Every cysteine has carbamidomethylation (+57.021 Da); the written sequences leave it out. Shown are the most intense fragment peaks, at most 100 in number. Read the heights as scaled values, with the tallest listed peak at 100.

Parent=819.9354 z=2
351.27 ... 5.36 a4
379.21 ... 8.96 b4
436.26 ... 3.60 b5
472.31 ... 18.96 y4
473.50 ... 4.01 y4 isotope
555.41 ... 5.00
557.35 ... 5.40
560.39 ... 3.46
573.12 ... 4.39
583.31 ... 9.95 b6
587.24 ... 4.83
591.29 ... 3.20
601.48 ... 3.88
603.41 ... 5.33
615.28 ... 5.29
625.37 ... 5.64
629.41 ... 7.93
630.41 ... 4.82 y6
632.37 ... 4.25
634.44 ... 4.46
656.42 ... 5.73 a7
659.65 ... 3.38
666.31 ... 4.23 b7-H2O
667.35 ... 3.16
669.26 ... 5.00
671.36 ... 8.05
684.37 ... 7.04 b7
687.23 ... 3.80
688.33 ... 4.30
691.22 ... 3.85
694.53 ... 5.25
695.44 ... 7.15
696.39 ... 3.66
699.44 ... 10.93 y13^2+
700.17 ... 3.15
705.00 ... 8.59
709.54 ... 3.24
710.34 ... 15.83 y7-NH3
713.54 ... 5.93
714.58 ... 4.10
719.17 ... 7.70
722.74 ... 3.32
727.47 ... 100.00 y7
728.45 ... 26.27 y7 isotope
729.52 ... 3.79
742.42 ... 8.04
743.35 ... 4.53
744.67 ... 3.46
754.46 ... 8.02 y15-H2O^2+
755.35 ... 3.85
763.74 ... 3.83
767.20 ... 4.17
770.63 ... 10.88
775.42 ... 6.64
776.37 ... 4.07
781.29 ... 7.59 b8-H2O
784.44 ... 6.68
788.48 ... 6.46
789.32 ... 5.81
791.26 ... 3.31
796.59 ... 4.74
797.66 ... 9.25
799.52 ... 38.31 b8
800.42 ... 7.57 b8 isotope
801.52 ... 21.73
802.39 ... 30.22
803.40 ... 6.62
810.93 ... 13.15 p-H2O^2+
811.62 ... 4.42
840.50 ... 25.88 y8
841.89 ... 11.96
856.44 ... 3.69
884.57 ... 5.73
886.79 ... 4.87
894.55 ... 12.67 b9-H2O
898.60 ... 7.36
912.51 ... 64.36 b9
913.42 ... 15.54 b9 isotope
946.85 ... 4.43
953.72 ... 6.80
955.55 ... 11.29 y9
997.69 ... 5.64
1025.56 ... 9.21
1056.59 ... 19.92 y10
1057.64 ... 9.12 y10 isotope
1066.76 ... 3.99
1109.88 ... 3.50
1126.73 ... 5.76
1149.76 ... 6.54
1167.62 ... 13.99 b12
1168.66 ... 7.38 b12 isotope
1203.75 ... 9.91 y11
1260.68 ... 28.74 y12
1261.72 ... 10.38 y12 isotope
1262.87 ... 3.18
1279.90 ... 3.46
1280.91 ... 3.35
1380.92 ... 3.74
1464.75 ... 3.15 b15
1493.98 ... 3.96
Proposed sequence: IAGHGFTDIPGTPSIR
Chance of being right: 0.99
Modifications: none
Monoisotopic mass: 1637.8526 Da
Error: +2.3 ppm
Intensity explained: 57%
Backbone bonds with an ion: 10 of 15
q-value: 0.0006
From protein: OmpA domain protein (MXAN_6246, Q1CYZ8)
Organism: Myxococcus xanthus
Neutral mass: 1637.856 Da
Termini: one end was not made by the enzyme

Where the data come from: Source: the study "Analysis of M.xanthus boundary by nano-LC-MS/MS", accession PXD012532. Organism(s): Myxococcus xanthus DK 1622. Experimental condition: strain: DK1622; material: colony cells from interaction zone; medium: CTT agar (1.5%); pairing: wild type with wild type (non-boundary); genotype: wild type. The protease used was trypsin. Spectra from LTQ Orbitrap Velos, fragmentation method CID. Fragment m/z values are accurate only to about 0.5.